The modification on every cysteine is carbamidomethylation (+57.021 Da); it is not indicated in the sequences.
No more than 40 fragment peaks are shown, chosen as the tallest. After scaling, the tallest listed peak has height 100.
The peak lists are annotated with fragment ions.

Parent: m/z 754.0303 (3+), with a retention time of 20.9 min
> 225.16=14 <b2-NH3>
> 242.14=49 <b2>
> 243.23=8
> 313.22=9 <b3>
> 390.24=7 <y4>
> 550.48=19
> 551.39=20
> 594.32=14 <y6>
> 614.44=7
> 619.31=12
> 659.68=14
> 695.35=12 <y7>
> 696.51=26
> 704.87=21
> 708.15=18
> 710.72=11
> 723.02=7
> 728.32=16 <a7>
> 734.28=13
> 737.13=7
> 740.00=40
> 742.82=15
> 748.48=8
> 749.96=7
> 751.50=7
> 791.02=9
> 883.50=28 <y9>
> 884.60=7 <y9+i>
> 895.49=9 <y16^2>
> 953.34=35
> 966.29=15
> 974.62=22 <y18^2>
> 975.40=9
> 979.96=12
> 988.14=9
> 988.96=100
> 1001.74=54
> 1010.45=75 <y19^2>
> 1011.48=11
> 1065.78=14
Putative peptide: LQAGTNK(carb)YDSQKGMTGFGTGR (doubtful); or LQAGTNKYDSQK(carb)GMTGFGTGR (doubtful)
Too few site-determining ions to place the modification firmly.

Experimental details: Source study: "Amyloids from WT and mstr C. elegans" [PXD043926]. In terms of species, the sample is from Caenorhabditis elegans. Sample details: strain: N2; genotype: wild type; material: whole worms; time: young adult; extract: amyloid enrichment (water-recovered, NaCl-precipitated insoluble fraction). The proteins were cleaved with trypsin. The peptide ions were fragmented by HCD; the mass spectrometer was Orbitrap Fusion Lumos. Expect fragment mass errors of up to 0.5 m/z.